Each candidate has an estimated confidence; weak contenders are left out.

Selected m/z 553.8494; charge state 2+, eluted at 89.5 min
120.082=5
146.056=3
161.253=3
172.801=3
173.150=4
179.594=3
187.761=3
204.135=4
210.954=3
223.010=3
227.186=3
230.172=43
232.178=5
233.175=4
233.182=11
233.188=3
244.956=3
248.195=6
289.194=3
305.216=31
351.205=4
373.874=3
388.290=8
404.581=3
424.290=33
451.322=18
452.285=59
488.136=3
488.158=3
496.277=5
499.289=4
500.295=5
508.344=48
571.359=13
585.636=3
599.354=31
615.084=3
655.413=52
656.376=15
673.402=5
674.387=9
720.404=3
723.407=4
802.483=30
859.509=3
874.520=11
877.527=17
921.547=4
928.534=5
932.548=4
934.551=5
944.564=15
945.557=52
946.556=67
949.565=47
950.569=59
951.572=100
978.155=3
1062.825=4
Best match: [+42.0106]-LLRSSGK[+304.2071] (low); alternatively [+42.0106]-LIRSSGK[+304.2071] (low)
Observed mass: 1105.684 Da
Peak identities for the leading candidate:
* 508.344 = y2
* 305.216 = intact tag
* 599.354 = b5
* 451.322 = y1
* 656.376 = b6
* 571.359 = a5

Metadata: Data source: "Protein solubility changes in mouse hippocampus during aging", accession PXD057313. This one is from Mus musculus. Sample conditions: run type: fraction series; material: hippocampus; fraction: 27. Digestion of the proteins employed trypsin. MS instrument: Orbitrap Exploris 480 | fragmentation: HCD.